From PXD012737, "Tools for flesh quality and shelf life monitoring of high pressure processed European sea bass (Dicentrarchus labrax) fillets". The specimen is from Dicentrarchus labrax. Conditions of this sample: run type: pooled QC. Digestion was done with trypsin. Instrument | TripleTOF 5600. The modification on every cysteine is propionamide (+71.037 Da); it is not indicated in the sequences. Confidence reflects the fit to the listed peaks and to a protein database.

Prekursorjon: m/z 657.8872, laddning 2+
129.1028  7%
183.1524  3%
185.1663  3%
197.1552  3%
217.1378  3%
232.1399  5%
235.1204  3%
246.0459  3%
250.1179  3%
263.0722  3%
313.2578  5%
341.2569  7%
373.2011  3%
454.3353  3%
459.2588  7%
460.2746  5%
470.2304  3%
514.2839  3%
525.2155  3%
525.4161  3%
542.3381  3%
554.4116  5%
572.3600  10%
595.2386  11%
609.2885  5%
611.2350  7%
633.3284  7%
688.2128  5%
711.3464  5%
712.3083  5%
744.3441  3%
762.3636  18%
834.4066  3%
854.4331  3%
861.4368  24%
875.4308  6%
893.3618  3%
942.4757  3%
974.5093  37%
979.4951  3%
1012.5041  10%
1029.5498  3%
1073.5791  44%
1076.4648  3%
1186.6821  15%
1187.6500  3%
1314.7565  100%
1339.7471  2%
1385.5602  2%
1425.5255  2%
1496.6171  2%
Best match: KLVIVESELER
Assignment confidence: very high
Also possible: -
Modified residues: none | Theoretical neutral mass: 1313.7555 Da | Matched intensity: 38% | Cleavages seen: 6 of 10 | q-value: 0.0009 | Precursor neutral mass: 1313.760 Da | Order not shown by the fragments: S7-R11
Fragment ions: y5+ 633.3284, y6+ 762.3636, y7+ 861.4368, y8+ 974.5093, y9+ 1073.5791, y10+ 1186.6821, b3+ 341.2569, b4+ 454.3353, y6-H2O+ 744.3441, a3+ 313.2578